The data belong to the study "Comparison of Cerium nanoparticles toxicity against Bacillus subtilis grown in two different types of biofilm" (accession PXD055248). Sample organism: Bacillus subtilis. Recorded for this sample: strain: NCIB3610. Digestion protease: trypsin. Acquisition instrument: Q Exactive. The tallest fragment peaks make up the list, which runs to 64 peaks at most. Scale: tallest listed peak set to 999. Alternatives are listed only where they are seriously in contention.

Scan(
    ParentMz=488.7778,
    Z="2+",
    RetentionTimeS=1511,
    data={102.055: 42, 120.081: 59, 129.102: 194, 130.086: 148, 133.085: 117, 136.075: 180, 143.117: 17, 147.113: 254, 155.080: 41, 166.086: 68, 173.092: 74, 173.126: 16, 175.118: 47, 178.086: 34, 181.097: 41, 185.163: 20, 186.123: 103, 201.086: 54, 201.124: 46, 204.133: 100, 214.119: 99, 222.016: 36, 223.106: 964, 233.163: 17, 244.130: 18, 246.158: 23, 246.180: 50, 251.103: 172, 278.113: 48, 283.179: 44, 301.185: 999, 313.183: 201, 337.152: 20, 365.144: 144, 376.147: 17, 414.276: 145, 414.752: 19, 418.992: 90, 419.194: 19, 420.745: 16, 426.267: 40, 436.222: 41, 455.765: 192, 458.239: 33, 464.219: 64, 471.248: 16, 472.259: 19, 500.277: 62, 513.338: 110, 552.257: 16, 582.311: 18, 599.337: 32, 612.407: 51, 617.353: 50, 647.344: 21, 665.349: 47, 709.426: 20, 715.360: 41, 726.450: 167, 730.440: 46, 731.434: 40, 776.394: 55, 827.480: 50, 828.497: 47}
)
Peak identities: y1 +K 147.113; y2 +G 204.133; y3 +P 301.185; y4 +I 414.276; y5 +V 513.338; y6 +V 612.407; y7 +N 726.450; b2 +SY 251.103; b3 +N 365.144; b4 +V 464.219; y1-H2O 129.102; y1-NH3 130.086; y2-H2O 186.123; y3-H2O 283.179; y7-NH3 709.426; a2 223.106; a3 337.152; int. PG 155.080; int. NV 214.119; int. YN 278.113; int. NVVI 426.267; imm. Y 136.075
Potential peptides:
1. SYNVVIPGK (99%)
PTMs: none
Mass error: +2.2 ppm
Share of listed intensity explained: 68%
Protein's organism: Bacillus subtilis
Neutral mass: 975.541 Da
Residues the ladder does not order: S1-Y2